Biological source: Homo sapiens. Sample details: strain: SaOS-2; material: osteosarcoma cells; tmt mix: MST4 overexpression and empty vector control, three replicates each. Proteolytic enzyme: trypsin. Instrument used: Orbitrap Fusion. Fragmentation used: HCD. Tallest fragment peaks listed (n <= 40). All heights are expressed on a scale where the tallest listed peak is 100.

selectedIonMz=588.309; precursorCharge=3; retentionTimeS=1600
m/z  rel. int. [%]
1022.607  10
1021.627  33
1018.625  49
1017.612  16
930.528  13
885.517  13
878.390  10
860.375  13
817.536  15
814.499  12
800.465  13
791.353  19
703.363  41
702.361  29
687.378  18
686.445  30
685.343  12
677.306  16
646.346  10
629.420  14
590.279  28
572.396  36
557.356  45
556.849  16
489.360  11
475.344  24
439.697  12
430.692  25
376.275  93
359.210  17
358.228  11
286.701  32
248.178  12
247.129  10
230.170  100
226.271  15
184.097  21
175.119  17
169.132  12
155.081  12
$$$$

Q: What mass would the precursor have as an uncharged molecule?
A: It comes to 1761.905 Da, via (m/z − 1.00728) × 3.

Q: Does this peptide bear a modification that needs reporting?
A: Yes, it bears a TMT 6/10/11-plex tag on the N-terminus and a TMT 6/10/11-plex tag on K14.

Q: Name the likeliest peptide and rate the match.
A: (+229.16)-MNDSNSAGAGGPVK(+229.16)
Reliability: very strong

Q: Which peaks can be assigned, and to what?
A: 230.170 whole tag, 286.701 y3^2, 376.275 y1, 475.344 y2, 572.396 y3, 590.279 b3, 629.420 y4, 677.306 b4, 686.445 y5, 791.353 b5, 814.499 y7, 860.375 b6-H2O, 878.390 b6

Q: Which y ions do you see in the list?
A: y1, y2, y3, y4, y5 and y7.

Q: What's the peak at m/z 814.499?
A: m/z 814.499 = y7; the last 7 residues (GAGGPVK), charge 1+.

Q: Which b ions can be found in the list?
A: b3, b4, b5 and b6.